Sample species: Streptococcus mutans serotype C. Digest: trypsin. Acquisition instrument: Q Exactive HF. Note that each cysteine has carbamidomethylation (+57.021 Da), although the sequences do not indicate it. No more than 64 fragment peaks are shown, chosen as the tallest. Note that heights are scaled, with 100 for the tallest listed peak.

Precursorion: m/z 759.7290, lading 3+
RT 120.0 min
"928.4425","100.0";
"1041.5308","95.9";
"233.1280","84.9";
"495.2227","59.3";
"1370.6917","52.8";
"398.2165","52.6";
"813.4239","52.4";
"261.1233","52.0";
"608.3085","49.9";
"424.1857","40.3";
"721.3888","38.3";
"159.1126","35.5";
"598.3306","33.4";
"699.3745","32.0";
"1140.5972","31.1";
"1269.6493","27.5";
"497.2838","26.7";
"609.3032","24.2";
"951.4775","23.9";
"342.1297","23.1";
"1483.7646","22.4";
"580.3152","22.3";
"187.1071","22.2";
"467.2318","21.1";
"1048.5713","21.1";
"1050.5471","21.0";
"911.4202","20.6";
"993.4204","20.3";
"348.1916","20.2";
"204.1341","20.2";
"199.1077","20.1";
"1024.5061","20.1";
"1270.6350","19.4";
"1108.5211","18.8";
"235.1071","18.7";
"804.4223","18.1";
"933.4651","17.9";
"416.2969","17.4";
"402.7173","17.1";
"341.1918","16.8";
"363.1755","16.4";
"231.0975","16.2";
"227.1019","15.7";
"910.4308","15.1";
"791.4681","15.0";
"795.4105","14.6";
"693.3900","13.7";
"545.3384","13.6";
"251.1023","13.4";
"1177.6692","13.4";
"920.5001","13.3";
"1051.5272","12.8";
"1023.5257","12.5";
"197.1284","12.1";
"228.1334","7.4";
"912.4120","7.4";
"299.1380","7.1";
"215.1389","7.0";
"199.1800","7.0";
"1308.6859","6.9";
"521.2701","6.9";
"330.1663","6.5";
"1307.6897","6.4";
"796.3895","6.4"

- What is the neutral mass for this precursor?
  2276.165 Da. Working: subtract the proton mass 1.00728 from the m/z, then multiply by 3.

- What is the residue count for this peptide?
  The peptide is 21 residues long.

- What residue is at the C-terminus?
  K, lysine.

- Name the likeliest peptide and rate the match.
  1. VSPYYALLTEVLDNTTVGHGK 0.99

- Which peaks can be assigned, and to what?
  159.1126: a2; 187.1071: b2; 197.1284: int LT-H2O; 204.1341: y2; 215.1389: int LT; 231.0975: int TE; 233.1280: int PY-CO; 235.1071: int YA; 261.1233: int PY; 330.1663: int TEV; 341.1918: y3; 348.1916: int YAL; 398.2165: y4; 424.1857: int PYY; 495.2227: int PYYA; 497.2838: y5; 521.2701: y10(2+); 580.3152: y6-H2O; 598.3306: y6; 608.3085: int PYYAL; 699.3745: y7; 721.3888: int PYYALL; 795.4105: y8-H2O; 796.3895: y8-NH3; 813.4239: y8; 910.4308: y9-H2O; 911.4202: y9-NH3; 928.4425: y9; 1023.5257: y10-H2O; 1024.5061: y10-NH3; 1041.5308: y10; 1140.5972: y11; 1269.6493: y12; 1370.6917: y13; 1483.7646: y14

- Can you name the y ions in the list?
  y2, y3, y4, y5, y6, y7, y8, y9, y10, y11, y12, y13 and y14.

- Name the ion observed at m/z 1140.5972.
  m/z: 1140.5972 | Ion: y11 | Description: the last 11 residues (VLDNTTVGHGK), charge 1+

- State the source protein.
  LTA synthase family protein (IGS65_003970, A0AAX1K4I7), residues 790 to 810; the same sequence is also encoded elsewhere (other genes: 1).